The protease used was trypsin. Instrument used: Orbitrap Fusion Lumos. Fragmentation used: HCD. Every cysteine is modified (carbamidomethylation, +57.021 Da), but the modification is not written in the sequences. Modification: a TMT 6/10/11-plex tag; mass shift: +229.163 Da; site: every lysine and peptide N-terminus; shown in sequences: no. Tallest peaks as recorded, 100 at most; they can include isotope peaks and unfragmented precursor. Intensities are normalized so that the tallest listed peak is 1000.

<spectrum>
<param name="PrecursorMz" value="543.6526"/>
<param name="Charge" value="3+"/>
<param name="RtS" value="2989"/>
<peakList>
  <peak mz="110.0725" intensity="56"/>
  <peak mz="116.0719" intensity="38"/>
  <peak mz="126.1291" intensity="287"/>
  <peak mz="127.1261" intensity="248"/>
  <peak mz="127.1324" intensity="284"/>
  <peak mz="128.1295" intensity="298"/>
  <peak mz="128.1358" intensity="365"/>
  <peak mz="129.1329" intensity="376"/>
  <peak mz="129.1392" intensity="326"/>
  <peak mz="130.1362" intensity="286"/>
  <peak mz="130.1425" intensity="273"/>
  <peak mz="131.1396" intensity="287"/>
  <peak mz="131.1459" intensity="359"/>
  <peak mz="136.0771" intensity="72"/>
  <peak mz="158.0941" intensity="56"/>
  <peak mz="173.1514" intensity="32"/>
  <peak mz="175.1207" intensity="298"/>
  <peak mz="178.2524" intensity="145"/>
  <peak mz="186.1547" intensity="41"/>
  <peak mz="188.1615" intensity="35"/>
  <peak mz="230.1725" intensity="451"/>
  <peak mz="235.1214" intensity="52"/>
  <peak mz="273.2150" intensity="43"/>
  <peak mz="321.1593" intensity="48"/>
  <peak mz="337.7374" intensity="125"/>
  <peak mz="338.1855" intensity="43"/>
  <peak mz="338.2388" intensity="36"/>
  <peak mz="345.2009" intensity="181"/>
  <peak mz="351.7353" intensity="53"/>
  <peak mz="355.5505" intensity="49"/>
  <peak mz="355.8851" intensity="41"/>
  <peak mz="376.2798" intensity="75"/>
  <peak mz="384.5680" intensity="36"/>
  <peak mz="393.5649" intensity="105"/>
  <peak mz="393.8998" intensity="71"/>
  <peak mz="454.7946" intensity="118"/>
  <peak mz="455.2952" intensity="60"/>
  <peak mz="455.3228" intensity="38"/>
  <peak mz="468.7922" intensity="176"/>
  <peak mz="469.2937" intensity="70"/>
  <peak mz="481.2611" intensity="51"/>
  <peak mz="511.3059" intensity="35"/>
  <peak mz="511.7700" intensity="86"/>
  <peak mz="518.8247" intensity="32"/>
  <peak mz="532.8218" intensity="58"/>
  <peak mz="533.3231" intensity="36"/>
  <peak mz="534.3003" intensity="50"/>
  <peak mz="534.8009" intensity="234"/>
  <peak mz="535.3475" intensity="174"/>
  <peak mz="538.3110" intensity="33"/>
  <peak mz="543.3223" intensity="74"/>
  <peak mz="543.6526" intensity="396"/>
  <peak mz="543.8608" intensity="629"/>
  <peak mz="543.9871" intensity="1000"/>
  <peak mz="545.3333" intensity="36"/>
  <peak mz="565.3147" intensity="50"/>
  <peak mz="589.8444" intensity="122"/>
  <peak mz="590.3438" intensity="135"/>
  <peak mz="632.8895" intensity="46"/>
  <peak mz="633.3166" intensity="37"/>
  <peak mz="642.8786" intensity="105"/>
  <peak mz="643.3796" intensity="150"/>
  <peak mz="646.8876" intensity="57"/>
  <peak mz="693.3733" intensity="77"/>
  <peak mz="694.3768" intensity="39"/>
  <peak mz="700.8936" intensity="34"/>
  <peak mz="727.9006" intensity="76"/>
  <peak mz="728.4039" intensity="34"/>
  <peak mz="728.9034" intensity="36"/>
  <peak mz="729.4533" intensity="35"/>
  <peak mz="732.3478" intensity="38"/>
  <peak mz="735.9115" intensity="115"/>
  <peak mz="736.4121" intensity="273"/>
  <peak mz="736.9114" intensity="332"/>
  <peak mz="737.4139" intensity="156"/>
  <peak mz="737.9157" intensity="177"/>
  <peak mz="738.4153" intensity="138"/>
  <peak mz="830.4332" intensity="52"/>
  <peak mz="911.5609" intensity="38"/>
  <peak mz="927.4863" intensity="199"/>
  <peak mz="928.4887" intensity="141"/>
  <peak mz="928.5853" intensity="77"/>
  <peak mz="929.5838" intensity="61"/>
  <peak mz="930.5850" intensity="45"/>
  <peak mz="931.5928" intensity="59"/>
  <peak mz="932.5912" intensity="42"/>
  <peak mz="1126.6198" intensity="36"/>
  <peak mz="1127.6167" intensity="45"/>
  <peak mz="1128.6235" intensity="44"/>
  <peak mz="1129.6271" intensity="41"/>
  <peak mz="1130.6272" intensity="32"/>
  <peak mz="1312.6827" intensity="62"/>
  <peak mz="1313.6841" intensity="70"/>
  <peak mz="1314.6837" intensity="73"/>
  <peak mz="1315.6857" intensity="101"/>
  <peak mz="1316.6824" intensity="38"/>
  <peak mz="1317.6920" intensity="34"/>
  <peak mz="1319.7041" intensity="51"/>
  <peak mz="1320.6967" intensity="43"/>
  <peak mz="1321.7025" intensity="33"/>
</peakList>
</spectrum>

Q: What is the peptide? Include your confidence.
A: DKPHQNLYR
Estimated confidence: firm
Alternatives: none close

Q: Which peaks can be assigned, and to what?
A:
230.17: intact tag
543.65: precursor+++
129.13: reporter
128.14: reporter
131.15: reporter
129.14: reporter
175.12: y1
128.13: reporter
126.13: reporter
131.14: reporter
130.14: reporter
127.13: reporter
130.14: reporter
127.13: reporter
927.49: y7
345.20: b1
468.79: b4++
643.38: y8++ M+1
928.49: y7 M+1
590.34: b6++ M+1
589.84: b6++
642.88: y8++
693.37: y5
136.08: Y immonium
469.29: b4++ M+1
532.82: b5++
110.07: H immonium
158.09: y1-NH3
351.74: b2++
830.43: y6
565.31: y4
321.16: y2-NH3
338.19: y2
694.38: y5 M+1
533.32: b5++ M+1

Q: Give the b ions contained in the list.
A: b1, b2, b4, b5 and b6.